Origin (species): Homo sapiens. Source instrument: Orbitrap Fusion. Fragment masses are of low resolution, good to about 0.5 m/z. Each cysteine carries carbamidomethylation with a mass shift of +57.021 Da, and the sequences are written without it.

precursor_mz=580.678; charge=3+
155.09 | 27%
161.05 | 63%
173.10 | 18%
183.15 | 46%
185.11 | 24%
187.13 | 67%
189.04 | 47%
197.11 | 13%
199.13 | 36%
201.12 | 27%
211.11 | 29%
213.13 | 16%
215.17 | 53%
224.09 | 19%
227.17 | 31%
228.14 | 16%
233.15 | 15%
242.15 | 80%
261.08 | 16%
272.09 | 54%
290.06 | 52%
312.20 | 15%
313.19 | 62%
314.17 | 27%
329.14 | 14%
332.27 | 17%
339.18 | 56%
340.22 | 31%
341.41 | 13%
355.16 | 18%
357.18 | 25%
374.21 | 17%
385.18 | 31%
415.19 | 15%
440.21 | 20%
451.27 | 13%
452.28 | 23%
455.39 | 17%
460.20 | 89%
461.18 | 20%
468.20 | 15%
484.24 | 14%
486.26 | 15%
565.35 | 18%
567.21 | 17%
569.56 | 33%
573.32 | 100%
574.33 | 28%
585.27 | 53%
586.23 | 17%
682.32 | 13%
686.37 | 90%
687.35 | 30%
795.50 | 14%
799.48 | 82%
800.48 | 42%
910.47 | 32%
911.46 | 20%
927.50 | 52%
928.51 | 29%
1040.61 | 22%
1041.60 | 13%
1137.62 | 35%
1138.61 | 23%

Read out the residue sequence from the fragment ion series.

A neutral mass of 1739.012 Da follows from the precursor at m/z 580.678 with charge 3+.

y series, C-terminal end first, starting from the mass of water plus a proton (19.018):
y? 155.09: +136.07 = residues left unassigned
y? 242.15: +87.06 = S
y? 313.19: +71.04 = A
y? 460.20: +147.01 = F
y? 573.32: +113.12 = L/I
y? 686.37: +113.05 = L/I
y? 799.48: +113.11 = L/I
y? 927.50: +128.02 = K/Q
y? 1040.61: +113.11 = L/I
y? 1137.62: +97.01 = P
Subtract the last y ion from the whole peptide (MH+): 602.40 = residues left unassigned

For the b series, read from the N-terminus and start from a proton (1.007):
b2 189.04: +188.03 = possibly G + M, or S + T
b3 290.06: +101.02 = T

Across the two ladders, b 290.06 to the complement of y 1137.62: 313.35 = residues left unassigned

From these steps alone: <gap 188.03>T<gap 313.35>PL(K/Q)LLLFAS<gap 136.07>. Leu and Ile weigh the same, so both are written L.

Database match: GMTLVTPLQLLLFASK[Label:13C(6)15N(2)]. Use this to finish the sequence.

188.03: GM, 188.062 by calculation
313.35: LVT, 313.200 by calculation
136.07: K[Label:13C(6)15N(2)], 136.109 by calculation
The peptide's calculated mass is 1739.015 Da.

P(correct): 0.99
Annotated peaks: y1 (155.09) | y2 (242.15) | y3 (313.19) | y4 (460.20) | y5 (573.32) | y6 (686.37) | y7 (799.48) | y8 (927.50) | y9 (1040.61) | y10 (1137.62) | y10++ (569.56) | b2 (189.04) | b3 (290.06) | y2-H2O (224.09) | y8-H2O++ (455.39) | b3-H2O (272.09) | b4-H2O (385.18) | b5-H2O (484.24) | b6-H2O (585.27) | b7-H2O (682.32) | a2 (161.05) | y4 iso1 (461.18) | y5 iso1 (574.33) | b6-H2O iso1 (586.23) | y6 iso1 (687.35) | y7 iso1 (800.48) | y8 iso1 (928.51) | y9 iso1 (1041.60) | y10 iso1 (1138.61)